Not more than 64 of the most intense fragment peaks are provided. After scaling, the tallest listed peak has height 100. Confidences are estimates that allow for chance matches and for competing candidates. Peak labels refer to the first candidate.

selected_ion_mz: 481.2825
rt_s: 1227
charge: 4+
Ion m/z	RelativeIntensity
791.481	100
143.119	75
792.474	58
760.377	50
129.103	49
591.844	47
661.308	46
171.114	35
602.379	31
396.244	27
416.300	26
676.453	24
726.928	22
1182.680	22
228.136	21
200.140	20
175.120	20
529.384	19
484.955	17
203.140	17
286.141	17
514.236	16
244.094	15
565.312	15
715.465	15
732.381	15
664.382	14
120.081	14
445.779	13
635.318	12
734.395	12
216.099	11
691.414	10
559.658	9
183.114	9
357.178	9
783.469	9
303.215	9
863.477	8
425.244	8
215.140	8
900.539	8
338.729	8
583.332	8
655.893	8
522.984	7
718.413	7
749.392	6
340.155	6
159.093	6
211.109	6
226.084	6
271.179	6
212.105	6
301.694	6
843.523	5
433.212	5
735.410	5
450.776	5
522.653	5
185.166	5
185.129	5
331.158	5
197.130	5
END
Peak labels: y1+ +R (175.120) | y2+ +K (303.215) | y3+ +L (416.300) | y4+ +W (602.379) | y4++ (301.694) | y5+ +I (715.465) | y6+ +Q (843.523) | y7+ +G (900.539) | y7++ (450.776) | y10+ +PNA (1182.680) | y10++ (591.844) | y11++ +K (655.893) | y12++ +A (691.414) | y13++ +A (726.928) | y13+++ (484.955) | y14++ +L (783.469) | y14+++ (522.653) | b2+ +IN (228.136) | b3+ +E (357.178) | b16+++ (583.332) | y13-NH3++ (718.413) | b2-NH3+ (211.109) | b3-NH3+ (340.155) | a2+ (200.140) | internal AAK (271.179) | Imm-W (159.093) | y14+++ 13C (522.984)
Leading candidate: INELAAKPNAGQIWLKR (99%)
Molecular formula: C87H144N26O23
Error: +5.8 ppm
Matched intensity: 32%
Bonds covered: 13 of 16
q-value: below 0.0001
Protein's organism: Acididesulfobacillus acetoxydans
Probable co-eluting peptide: AVDFLLKR (2+, m/z 481.30): b2+ (171.114) | b3+ (286.141) | b4+ (433.212) | y4+ (529.384) | y5+ (676.453) | y6+ (791.481)

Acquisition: Sample species: Acididesulfobacillus acetoxydans. The sample: strain: DSM 29876; material: cells; medium: anoxic basal medium with glycerol and yeast extract; time: mid-exponential phase; treatment: nitrate as electron acceptor (20 mM nitrate). Cleavage enzyme: trypsin. MS/MS on Orbitrap Exploris 480, fragmentation by HCD.